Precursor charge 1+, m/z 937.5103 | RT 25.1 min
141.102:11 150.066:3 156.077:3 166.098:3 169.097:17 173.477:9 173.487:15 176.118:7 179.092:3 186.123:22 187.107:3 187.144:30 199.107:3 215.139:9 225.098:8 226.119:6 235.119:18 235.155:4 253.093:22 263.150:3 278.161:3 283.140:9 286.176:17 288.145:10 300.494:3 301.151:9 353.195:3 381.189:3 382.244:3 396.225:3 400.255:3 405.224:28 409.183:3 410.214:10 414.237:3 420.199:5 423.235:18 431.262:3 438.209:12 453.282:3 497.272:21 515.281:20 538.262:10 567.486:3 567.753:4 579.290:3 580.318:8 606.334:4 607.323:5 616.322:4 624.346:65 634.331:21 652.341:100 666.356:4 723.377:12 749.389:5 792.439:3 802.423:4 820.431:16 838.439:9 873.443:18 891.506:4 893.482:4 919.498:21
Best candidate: TLGKDHPAV [0.99]
Modified residues: none
Chemical formula: C41H68N12O13
Monoisotopic mass: 936.5029 Da
Mass error: +0.2 ppm
Explained intensity: 75%
Bonds covered: 7 of 8
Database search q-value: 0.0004
Observed mass: 936.503 Da
What each peak is: 141.102 internal-PA-CO | 169.097 internal-PA | 186.123 internal-GK | 187.144 a2 | 215.139 b2 | 225.098 internal-DH-CO | 235.119 internal-HP | 253.093 internal-DH | 286.176 y3 | 301.151 internal-GKD | 381.189 internal-KDH | 382.244 b4-H2O | 400.255 b4 | 405.224 y4-H2O | 414.237 internal-LGKD | 423.235 y4 | 438.209 internal-GKDH | 497.272 b5-H2O | 515.281 b5 | 538.262 y5 | 624.346 a6 | 634.331 b6-H2O | 652.341 b6 | 666.356 y6 | 723.377 y7 | 749.389 b7 | 792.439 a8 | 802.423 b8-H2O | 820.431 b8 | 919.498 p-H2O

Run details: The sample was taken from Homo sapiens. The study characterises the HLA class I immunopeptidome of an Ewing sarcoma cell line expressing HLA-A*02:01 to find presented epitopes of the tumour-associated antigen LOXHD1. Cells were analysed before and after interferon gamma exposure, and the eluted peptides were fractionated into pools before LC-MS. The sample: run type: fraction series; strain: SK-N-MC expressing HLA-A*02:01; material: cells; health: Ewing sarcoma; treatment: interferon gamma; dose: 100 IU/mL; time: 24 h; extract: HLA class I peptides (bb7.2 immunoprecipitation); fraction: 1. The peptides were analyzed without enzymatic digestion. Setup: Orbitrap Fusion, HCD.